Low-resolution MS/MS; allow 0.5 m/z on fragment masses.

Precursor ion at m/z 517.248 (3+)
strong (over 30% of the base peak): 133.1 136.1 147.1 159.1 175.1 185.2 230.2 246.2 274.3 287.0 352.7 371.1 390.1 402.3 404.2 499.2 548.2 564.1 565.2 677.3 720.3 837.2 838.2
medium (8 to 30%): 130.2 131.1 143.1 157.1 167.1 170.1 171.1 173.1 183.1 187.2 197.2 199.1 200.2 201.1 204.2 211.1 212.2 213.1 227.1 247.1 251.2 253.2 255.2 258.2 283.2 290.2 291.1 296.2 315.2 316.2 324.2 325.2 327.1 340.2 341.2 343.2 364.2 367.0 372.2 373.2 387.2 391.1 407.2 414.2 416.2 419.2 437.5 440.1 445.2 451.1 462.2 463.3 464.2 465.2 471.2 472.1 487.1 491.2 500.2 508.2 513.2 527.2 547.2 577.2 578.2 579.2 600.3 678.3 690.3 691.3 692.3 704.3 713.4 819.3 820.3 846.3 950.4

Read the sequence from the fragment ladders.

From precursor m/z 517.248 and charge 3+, the neutral mass comes to 1548.722 Da.

y series, reading in from the C-terminus, initial value water plus a proton (19.018):
y1 175.1: +156.1 = R
y2 290.2: +115.1 = D
y3 404.2: +114.0 = N
y4 564.1: +159.9 = C(+57.02)
y5 677.3: +113.2 = L/I
y6 837.2: +159.9 = C(+57.02)
y7 950.4: +113.2 = L/I
Delta (MH+ - last y): 599.3 = a gap (residues unknown)

b series (read from the N-terminus; start 1.007, a proton):
b2 230.2: +229.2 = possibly D + N, or K/Q + T
b3 390.1: +159.9 = C(+57.02)
b4 487.1: +97.0 = P
b5 600.3: +113.2 = L/I
b6 713.4: +113.1 = L/I

Combined: [229.2 Da]C[+57.0215]PLLC[+57.0215]LC[+57.0215]NDR. These steps give only the mass of each gap. L is written for L/I.

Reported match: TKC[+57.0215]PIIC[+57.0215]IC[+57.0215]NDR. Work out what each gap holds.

229.2 = TK (calculated 229.143)
Calculated mass 1548.721 Da; observed 1548.722 Da.

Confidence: near certain
Fragment matches: y4 = 564.1 | y1 = 175.1 | y6 = 837.2 | y5 = 677.3 | y6 13C = 838.2 | b3 = 390.1 | y4 13C = 565.2 | b2 = 230.2 | y3 = 404.2 | y7 = 950.4 | b5 = 600.3 | b4 = 487.1 | y1-H2O = 157.1 | y6++ = 419.2 | y5 13C = 678.3 | b2-NH3 = 213.1 | b6 = 713.4 | y2 = 290.2